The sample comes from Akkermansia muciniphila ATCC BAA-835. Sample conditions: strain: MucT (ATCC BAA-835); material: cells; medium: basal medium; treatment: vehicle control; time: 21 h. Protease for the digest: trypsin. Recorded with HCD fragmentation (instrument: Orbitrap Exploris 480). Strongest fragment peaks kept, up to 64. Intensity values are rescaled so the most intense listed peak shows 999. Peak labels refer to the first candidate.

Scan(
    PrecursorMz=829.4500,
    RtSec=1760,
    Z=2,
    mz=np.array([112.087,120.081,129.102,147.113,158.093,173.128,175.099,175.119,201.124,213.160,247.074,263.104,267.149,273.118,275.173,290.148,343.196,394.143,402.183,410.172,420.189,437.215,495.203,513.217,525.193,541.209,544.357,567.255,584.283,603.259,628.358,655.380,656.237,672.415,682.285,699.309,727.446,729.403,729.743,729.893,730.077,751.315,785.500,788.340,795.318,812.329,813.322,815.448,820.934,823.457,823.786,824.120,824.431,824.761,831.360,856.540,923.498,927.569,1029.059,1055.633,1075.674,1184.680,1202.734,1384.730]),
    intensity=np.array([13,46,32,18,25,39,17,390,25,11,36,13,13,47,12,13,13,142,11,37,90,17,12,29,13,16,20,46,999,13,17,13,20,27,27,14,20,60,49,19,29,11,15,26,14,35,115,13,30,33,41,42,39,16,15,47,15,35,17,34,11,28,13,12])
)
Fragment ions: 147.113: y1, 275.173: y2, 544.357: y4, 672.415: y5, 785.500: y6, 856.540: y7, 927.569: y8, 1055.633: y9, 1184.680: y10, 628.358: y11^2, 729.403: y13^2, 201.124: b2, 603.259: b6, 129.102: y1-18, 655.380: y5-17, 173.128: a2, 820.934: prec-17^2, 112.087: immonium R-17
Top candidate: SLSDAEQAALQRLQK
Certainty: 0.90
Runners-up: none
Modifications: none; Calculated monoisotopic mass: 1656.8795 Da; Matched intensity: 15%; Species: Akkermansia muciniphila; Measured neutral mass: 1656.885 Da